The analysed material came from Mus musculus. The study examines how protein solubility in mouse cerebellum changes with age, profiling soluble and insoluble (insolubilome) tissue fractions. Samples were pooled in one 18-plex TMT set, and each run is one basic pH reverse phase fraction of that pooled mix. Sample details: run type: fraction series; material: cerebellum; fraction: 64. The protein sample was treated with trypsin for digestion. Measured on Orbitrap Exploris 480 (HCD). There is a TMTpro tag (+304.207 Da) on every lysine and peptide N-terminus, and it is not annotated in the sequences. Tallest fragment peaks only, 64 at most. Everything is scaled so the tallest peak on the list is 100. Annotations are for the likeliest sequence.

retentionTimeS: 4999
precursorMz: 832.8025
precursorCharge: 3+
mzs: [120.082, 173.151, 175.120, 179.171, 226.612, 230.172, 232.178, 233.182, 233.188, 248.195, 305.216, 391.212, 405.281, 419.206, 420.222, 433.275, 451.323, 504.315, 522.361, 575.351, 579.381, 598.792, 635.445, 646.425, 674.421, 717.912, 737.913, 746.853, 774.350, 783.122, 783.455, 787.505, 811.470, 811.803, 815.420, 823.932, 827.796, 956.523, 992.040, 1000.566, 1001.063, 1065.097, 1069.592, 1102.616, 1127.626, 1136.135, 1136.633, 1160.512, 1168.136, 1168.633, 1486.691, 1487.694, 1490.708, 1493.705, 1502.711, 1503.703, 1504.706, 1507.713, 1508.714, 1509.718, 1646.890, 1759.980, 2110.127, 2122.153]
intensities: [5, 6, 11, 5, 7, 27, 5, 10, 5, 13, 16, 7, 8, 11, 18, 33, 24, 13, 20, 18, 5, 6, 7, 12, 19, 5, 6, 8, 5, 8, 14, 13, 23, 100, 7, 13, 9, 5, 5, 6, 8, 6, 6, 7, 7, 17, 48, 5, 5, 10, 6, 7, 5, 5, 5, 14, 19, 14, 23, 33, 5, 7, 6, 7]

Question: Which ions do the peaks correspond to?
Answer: 305.22 [intact tag], 405.28 [a1], 433.28 [b1], 451.32 [y1], 504.32 [b2], 522.36 [y2], 575.35 [b3], 635.45 [y3], 646.43 [a4], 674.42 [b4], 787.51 [b5], 811.47 [precursor-CH4SO^3]

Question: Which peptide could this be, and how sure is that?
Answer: QAAVLM[+15.9949]EQERQQEIAK [99%]

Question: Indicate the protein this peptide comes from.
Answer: Splicing factor 3B subunit 2 (Sf3b2, Q3UJB0), residues 166 to 181.

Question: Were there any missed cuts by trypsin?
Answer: Missed cleavage count: 1; located after R10.

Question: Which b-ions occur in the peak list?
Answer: b1, b2, b3, b4 and b5.